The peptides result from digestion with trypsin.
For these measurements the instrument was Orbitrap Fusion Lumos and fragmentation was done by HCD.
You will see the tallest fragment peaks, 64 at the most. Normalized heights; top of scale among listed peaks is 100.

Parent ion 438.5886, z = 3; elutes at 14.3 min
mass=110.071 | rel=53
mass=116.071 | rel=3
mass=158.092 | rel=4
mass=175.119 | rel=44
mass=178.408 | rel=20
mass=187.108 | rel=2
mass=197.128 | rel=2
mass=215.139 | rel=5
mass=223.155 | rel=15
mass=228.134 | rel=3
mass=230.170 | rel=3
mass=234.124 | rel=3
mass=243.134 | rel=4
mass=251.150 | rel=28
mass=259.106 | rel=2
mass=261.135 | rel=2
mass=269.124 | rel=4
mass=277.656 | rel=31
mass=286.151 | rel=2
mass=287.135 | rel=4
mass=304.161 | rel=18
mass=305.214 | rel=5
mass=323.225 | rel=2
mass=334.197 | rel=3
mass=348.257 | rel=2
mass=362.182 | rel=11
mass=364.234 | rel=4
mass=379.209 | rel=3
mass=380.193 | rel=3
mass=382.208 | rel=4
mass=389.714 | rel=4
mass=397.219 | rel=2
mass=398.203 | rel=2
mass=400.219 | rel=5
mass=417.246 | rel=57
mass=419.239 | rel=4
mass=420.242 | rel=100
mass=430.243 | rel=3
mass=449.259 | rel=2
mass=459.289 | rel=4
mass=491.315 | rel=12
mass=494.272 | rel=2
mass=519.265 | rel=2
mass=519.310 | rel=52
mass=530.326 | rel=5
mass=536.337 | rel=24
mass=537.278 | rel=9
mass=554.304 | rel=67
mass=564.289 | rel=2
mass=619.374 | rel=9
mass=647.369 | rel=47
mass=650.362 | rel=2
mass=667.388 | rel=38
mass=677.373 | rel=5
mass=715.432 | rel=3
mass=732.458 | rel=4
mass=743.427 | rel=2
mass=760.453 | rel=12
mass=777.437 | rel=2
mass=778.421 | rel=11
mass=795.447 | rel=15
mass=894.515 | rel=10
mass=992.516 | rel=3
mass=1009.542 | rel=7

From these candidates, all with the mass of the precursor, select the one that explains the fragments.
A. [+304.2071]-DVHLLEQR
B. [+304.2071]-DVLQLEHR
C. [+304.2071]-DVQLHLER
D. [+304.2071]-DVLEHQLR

C, sequence [+304.2071]-DVQLHLER. Matched b and y ion counts: 5 for A, 8 for B, 14 for C and 5 for D.

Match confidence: 99%
Marked peaks: b1 at 420.242 | y4 at 554.304 | y3 at 417.246 | Imm-H at 110.071 | b2 at 519.310 | b3 at 647.369 | y1 at 175.119 | y5 at 667.388 | y4++ at 277.656 | internal-LH at 251.150 | y2 at 304.161 | y6 at 795.447 | internal-LH-CO at 223.155 | a2 at 491.315 | b4 at 760.453 | y6-NH3 at 778.421 | internal-HLE-H2O at 362.182 | y7 at 894.515 | y4-NH3 at 537.278 | a3 at 619.374 | y3-NH3 at 400.219 | tag ion at 305.214 | internal-LE-CO at 215.139 | y2-NH3 at 287.135 | internal-LHL at 364.234 | y1-NH3 at 158.092 | y6-NH3++ at 389.714 | a4 at 732.458 | internal-LE at 243.134 | y5++ at 334.197 | internal-HLE at 380.193 | internal-QLH at 379.209 | internal-VQ at 228.134 | b4-NH3 at 743.427 | y2-H2O at 286.151 | y5-NH3 at 650.362 | b5++ at 449.259 | y6-H2O at 777.437